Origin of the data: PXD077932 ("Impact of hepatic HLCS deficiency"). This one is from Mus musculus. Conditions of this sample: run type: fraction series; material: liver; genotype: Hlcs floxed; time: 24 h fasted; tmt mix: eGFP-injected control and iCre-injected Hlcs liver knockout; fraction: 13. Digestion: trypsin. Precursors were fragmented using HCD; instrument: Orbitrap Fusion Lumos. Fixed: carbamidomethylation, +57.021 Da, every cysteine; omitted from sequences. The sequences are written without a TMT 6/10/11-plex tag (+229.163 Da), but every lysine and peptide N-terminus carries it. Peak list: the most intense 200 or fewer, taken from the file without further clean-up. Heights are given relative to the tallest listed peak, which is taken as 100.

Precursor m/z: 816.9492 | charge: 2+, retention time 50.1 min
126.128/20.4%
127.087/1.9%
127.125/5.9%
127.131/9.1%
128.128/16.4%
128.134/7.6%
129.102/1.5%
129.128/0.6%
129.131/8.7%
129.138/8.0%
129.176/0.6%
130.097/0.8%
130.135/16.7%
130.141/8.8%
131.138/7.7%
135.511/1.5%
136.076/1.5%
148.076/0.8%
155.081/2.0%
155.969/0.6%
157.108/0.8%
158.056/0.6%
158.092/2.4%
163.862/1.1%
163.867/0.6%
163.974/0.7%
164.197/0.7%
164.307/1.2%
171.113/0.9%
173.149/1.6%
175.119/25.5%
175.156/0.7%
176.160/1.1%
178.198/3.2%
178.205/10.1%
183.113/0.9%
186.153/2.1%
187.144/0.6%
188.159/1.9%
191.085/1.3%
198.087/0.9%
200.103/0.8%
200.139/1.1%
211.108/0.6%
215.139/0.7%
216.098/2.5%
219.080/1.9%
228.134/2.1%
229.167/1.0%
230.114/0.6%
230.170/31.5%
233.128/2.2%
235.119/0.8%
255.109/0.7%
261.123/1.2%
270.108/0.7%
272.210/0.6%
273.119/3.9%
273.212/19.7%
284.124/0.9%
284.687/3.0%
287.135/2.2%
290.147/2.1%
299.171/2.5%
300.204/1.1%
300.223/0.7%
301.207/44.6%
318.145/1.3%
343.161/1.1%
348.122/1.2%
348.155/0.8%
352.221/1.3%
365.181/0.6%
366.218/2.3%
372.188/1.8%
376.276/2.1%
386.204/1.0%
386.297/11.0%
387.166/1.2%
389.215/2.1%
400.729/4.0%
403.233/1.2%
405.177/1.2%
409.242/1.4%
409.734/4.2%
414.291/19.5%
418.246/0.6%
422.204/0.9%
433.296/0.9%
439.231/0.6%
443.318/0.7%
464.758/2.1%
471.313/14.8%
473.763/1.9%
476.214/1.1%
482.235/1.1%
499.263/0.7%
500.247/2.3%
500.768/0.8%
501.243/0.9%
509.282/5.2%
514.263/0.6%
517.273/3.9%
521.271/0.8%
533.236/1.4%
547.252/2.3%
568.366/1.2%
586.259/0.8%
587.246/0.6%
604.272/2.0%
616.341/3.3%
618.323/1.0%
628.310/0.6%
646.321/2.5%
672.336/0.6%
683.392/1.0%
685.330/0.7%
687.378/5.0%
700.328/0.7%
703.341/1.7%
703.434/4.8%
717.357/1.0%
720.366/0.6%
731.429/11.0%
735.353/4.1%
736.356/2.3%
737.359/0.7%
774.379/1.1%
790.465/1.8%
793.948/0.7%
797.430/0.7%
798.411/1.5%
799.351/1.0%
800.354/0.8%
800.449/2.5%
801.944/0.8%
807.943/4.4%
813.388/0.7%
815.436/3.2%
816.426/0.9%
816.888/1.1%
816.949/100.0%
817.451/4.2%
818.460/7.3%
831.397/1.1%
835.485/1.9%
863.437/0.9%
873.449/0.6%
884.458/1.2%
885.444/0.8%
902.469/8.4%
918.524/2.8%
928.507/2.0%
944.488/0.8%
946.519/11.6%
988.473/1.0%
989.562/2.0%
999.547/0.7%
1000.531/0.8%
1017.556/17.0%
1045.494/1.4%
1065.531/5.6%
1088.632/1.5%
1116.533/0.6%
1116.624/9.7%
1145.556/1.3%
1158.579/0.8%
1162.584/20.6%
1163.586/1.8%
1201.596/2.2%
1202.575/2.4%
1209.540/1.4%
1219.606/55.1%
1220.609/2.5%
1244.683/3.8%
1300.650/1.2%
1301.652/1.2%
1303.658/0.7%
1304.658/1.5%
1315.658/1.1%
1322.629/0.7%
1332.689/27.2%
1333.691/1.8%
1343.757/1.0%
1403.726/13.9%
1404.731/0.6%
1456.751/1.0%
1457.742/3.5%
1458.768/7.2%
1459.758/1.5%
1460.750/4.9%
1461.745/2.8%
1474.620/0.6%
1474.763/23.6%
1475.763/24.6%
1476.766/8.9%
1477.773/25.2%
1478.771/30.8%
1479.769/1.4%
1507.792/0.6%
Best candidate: AIGPYSQAVQVDR
Conf.: 99%
Mods: only the fixed ones
Monoisotopic mass: 1631.8834 Da
Matched intensity: 70%
Bond coverage: 11 of 12
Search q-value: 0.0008
From protein: 2-iminobutanoate/2-iminopropanoate deaminase (Rida, P52760)
Position in protein: 17-29
Stretches of unproven order: S6-Q7
Fragment matches:
  126.13 reporter
  127.09 internal GP-CO
  127.13 reporter
  127.13 reporter
  128.13 reporter
  128.13 reporter
  129.13 reporter
  129.13 reporter
  129.14 reporter
  130.14 reporter
  130.14 reporter
  131.14 reporter
  136.08 Imm-Y
  155.08 internal GP
  157.11 y1-H2O
  158.09 y1-NH3
  171.11 internal IG
  175.12 y1
  198.09 internal SQ-H2O
  200.10 internal QA
  200.14 internal VQ-CO
  216.10 internal SQ
  228.13 internal VQ
  230.17 whole tag
  233.13 internal PY-CO
  261.12 internal PY
  273.12 y2-NH3
  273.21 a1
  287.14 internal SQA
  290.15 y2
  299.17 internal QAV
  301.21 b1
  318.15 internal GPY
  343.16 internal QVD
  348.16 internal PYS
  372.19 y3-NH3
  386.20 internal SQAV
  386.30 a2
  389.22 y3
  405.18 internal GPYS
  414.29 b2
  443.32 a3
  471.31 b3
  476.21 internal PYSQ
  499.26 y4-H2O
  500.25 y4-NH3
  517.27 y4
  547.25 internal PYSQA
  568.37 b4
  616.34 y5
  646.32 internal PYSQAV
  687.38 y6
  703.43 a5
  731.43 b5
  797.43 y7-H2O
  798.41 y7-NH3
  800.45 b6-H2O
  807.94 p-H2O++
  816.95 p++
  817.45 p++ iso1
  884.46 y8-H2O
  885.44 y8-NH3
  902.47 y8
  918.52 a7
  928.51 b7-H2O
  946.52 b7
  989.56 a8
  999.55 b8-H2O
  1000.53 b8-NH3
  1017.56 b8
  1065.53 y9
  1088.63 a9
  1116.62 b9
  1145.56 y10-NH3
  1162.58 y10
  1163.59 y10 iso1
  1201.60 y11-H2O
  1202.58 y11-NH3
  1219.61 y11
  1220.61 y11 iso1
  1244.68 b10
  1315.66 y12-NH3
  1332.69 y12
  1333.69 y12 iso1
  1343.76 b11
  1458.77 b12